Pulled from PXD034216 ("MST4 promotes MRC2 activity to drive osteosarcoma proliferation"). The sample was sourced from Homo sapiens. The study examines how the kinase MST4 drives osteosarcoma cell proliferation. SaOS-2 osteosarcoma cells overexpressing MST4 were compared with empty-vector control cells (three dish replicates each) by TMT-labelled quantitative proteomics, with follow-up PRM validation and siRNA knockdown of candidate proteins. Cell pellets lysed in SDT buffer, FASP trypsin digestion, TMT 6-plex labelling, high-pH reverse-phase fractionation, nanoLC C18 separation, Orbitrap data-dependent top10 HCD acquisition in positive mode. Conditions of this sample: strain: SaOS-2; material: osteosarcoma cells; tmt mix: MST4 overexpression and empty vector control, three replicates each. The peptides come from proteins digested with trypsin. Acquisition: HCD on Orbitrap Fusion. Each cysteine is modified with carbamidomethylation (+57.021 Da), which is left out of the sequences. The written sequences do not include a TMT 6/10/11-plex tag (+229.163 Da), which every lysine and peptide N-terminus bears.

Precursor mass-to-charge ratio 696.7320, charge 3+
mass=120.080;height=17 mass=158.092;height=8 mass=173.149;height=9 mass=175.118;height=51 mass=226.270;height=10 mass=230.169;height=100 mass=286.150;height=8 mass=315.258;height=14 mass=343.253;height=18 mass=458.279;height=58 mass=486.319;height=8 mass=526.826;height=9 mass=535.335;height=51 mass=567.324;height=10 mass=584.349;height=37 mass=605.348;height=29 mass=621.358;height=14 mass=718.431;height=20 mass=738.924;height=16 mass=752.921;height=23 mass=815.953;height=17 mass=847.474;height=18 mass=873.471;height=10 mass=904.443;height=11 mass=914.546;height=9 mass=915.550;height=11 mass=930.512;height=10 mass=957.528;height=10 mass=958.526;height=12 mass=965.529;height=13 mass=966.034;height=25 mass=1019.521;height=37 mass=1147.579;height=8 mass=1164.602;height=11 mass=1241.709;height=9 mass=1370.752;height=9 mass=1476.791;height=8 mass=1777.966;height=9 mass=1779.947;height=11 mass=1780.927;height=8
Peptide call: LDFLEGDQKPLAQR
Chance of being right: 0.99
Runners-up: -
Mods: only the fixed ones
Elemental formula: C88[13C]8H156N22[15N]2O27
Calculated monoisotopic mass: 2087.1781 Da
Backbone bonds with an ion: 9 of 13
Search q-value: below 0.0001
Precursor neutral mass: 2087.174 Da
Peaks accounted for:
mass=120.080;height=17[Imm-F] mass=158.092;height=8[y1-NH3] mass=173.149;height=9[n/a] mass=175.118;height=51[y1] mass=226.270;height=10[n/a] mass=230.169;height=100[intact tag] mass=286.150;height=8[y2-NH3] mass=315.258;height=14[a1] mass=343.253;height=18[b1] mass=458.279;height=58[b2] mass=486.319;height=8[internal QK] mass=526.826;height=9[y7-NH3^2] mass=535.335;height=51[y7^2] mass=567.324;height=10[y5-NH3] mass=584.349;height=37[y5] mass=605.348;height=29[b3] mass=621.358;height=14[y9^2] mass=718.431;height=20[b4] mass=738.924;height=16[n/a] mass=752.921;height=23[b9^2] mass=815.953;height=17[y12^2] mass=847.474;height=18[b5] mass=873.471;height=10[y13^2] mass=904.443;height=11[n/a] mass=914.546;height=9[n/a] mass=915.550;height=11[n/a] mass=930.512;height=10[n/a] mass=957.528;height=10[b13^2] mass=958.526;height=12[n/a] mass=965.529;height=13[n/a] mass=966.034;height=25[n/a] mass=1019.521;height=37[b7] mass=1147.579;height=8[b8] mass=1164.602;height=11[n/a] mass=1241.709;height=9[y9] mass=1370.752;height=9[y10] mass=1476.791;height=8[n/a] mass=1777.966;height=9[n/a] mass=1779.947;height=11[n/a] mass=1780.927;height=8[n/a]